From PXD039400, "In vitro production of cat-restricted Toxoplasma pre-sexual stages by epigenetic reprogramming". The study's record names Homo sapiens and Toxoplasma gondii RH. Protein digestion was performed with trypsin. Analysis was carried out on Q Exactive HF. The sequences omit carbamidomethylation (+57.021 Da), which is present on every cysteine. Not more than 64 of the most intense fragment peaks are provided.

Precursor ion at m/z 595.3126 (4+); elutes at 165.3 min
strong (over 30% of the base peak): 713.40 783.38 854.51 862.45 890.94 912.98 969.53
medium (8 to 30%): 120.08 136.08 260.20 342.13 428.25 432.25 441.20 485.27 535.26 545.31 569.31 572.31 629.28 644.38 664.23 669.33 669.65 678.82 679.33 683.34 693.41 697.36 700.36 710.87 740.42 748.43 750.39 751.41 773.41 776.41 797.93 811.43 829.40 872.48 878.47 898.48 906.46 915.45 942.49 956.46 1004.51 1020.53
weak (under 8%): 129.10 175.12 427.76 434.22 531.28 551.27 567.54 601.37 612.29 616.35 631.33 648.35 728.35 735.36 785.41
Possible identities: {"LPEDVTEDSLRDVVLQHGDLK": "fairly high, 90%"}
Mods: none
Elemental formula: C102H168N28O37
Theoretical neutral mass: 2377.2125 Da
Precursor mass error: +3.7 ppm
Intensity explained: 24%
Measured neutral mass: 2377.221 Da
Residues whose order the peaks leave open: L1-V5, S9-V13, V14-L15, G18-D19, L20-K21
Peak assignments: y2 (260.20) | y4 (432.25) | y5 (569.31) | y6 (697.36) | y13 2+ (740.42) | y14 2+ (797.93) | y15 2+ (862.45) | y16 2+ (912.98) | b13 2+ (735.36) | y1-H2O (129.10) | int. PED (342.13) | int. PEDV (441.20)
Likely also present: RTGAIVDVPVGEELLGR/3 at m/z 594.34, with y1 (175.12) | b7 (713.40) | y7 (773.41) | y8 (872.48) | y9 (969.53)